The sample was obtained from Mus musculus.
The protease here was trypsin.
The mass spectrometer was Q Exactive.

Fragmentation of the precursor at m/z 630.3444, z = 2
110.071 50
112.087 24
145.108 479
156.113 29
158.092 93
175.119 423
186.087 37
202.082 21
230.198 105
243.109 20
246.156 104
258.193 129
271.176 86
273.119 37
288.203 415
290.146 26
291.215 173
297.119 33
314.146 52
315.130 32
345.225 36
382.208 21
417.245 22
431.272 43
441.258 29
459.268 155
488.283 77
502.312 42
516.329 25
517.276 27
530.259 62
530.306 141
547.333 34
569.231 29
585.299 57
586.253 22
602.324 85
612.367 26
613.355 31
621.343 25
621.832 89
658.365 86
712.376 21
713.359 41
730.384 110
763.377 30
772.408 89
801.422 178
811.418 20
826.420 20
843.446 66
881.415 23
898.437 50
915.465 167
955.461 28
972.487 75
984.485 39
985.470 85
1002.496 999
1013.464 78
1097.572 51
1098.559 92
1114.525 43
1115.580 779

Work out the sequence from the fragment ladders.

With a charge of 2+, the precursor at m/z 630.3444 amounts to 1258.674 Da as a neutral molecule.

y ions: C-terminus first, starting mass water plus a proton (19.018):
y1 175.119: +156.101 = R
y2 288.203: +113.084 = L/I
y3 417.245: +129.042 = E
y4 488.283: +71.038 = A
y5 602.324: +114.041 = N
y6 730.384: +128.060 = Q
y7 801.422: +71.038 = A
y8 915.465: +114.043 = N
y9 1002.496: +87.031 = S
Subtract the last y ion from the whole peptide (MH+): 257.19 = L/I with the terminal +144.10

With a proton (1.007) as the starting point, the b ladder from the N-terminus reads:
b1 258.193: +257.186 = L/I with the terminal +144.10
b2 345.225: +87.032 = S
b3 459.268: +114.043 = N
b4 530.306: +71.038 = A
b5 658.365: +128.059 = Q
b6 772.408: +114.043 = N
b7 843.446: +71.038 = A
b8 972.487: +129.041 = E
Last b -> MH+ - H2O (whole peptide): 269.18 = possibly L/I + R

Peptide matched to the spectrum: (itraq4)-ISNAQNAELR, computed mass 1258.675 Da. The mass differences alone cannot distinguish L from I.

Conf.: 99%
Annotated peaks:
112.087	imm R-NH3
145.108	cleaved tag
158.092	y1-NH3
175.119	y1
186.087	int(NA)
202.082	int(SN)
230.198	a1
243.109	int(QN)
258.193	b1
271.176	y2-NH3
273.119	int(SNA)
288.203	y2
297.119	int(NAE-H2O)
314.146	int(NAQ)
315.130	int(NAE)
345.225	b2
417.245	y3
431.272	a3
441.258	b3-H2O
459.268	b3
488.283	y4
502.312	a4
530.306	b4
585.299	y5-NH3
602.324	y5
621.343	precursor-H2O^2
621.832	precursor-NH3^2
658.365	b5
712.376	y6-H2O
713.359	y6-NH3
730.384	y6
772.408	b6
801.422	y7
826.420	b7-NH3
843.446	b7
898.437	y8-NH3
915.465	y8
955.461	b8-NH3
972.487	b8
984.485	y9-H2O
985.470	y9-NH3
1002.496	y9